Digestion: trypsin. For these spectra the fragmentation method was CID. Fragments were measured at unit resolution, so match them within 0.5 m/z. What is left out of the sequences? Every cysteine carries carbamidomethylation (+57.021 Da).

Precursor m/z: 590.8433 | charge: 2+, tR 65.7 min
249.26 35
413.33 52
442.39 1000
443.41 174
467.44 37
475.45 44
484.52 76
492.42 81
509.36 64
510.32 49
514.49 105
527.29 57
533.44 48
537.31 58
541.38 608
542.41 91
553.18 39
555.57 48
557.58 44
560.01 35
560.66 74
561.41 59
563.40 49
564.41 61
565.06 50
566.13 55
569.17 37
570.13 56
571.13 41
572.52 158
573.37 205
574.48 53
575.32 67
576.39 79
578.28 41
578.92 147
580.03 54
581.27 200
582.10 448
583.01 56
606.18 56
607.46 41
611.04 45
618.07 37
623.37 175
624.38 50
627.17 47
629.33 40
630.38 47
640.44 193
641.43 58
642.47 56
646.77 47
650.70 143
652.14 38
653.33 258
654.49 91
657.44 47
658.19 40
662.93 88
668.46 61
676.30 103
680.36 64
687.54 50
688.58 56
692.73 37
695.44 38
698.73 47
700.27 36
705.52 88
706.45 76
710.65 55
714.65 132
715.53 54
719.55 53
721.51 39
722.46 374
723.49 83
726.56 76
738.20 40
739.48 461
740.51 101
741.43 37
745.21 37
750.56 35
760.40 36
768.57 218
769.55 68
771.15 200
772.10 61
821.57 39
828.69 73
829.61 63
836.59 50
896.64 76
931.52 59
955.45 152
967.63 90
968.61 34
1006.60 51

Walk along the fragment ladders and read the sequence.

The precursor is at m/z 590.8433, its charge is 2+, and its neutral mass is 1179.672 Da.

y ladder from the C-terminus, baseline water + proton = 19.018:
y ion 442.39: +423.37 = residues left unassigned
y ion 541.38: +98.99 = V
y ion 654.49: +113.11 = L/I
y ion 768.57: +114.08 = N
y ion 896.64: +128.07 = K/Q
y ion 967.63: +70.99 = A
Beyond the last y ion, up to the whole peptide (MH+): 213.05 = a gap that fits G + R, or N + V (order open)

Reading the b ions from the N-terminus, with a proton (1.007) as the start:
b ion 413.33: +412.32 = residues left unassigned
b ion 527.29: +113.96 = N
b ion 640.44: +113.15 = L/I
b ion 739.48: +99.04 = V
b ion 836.59: +97.11 = P
b ion 1006.60: +170.01 = a gap that fits A + V, or G + L/I (order open)
Gap between the last b ion and the whole peptide (MH+, less water): 156.07 = R

That gives <213.05>A(K/Q)NLVP<170.01>R; these steps do not settle the rest. L stands for leucine or isoleucine, which have the same mass.

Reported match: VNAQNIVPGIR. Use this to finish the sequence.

VN accounts for the 213.05 gap (calc. 213.111).
GI accounts for the 170.01 gap (calc. 170.106).
Calculated mass 1179.672 Da; observed 1179.672 Da.

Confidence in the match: very strong
What each peak is:
| m/z | ion |
|---|---|
| 413.33 | b4 |
| 442.39 | y4 |
| 443.41 | y4 13C |
| 509.36 | b5-H2O |
| 527.29 | b5 |
| 541.38 | y5 |
| 542.41 | y5 13C |
| 582.10 | p-H2O(2+) |
| 623.37 | b6-NH3 |
| 624.38 | b6-NH3 13C |
| 640.44 | b6 |
| 641.43 | b6 13C |
| 654.49 | y6 |
| 721.51 | b7-H2O |
| 722.46 | b7-NH3 |
| 723.49 | b7-NH3 13C |
| 739.48 | b7 |
| 740.51 | b7 13C |
| 768.57 | y7 |
| 769.55 | y7 13C |
| 836.59 | b8 |
| 896.64 | y8 |
| 967.63 | y9 |
| 968.61 | y9 13C |
| 1006.60 | b10 |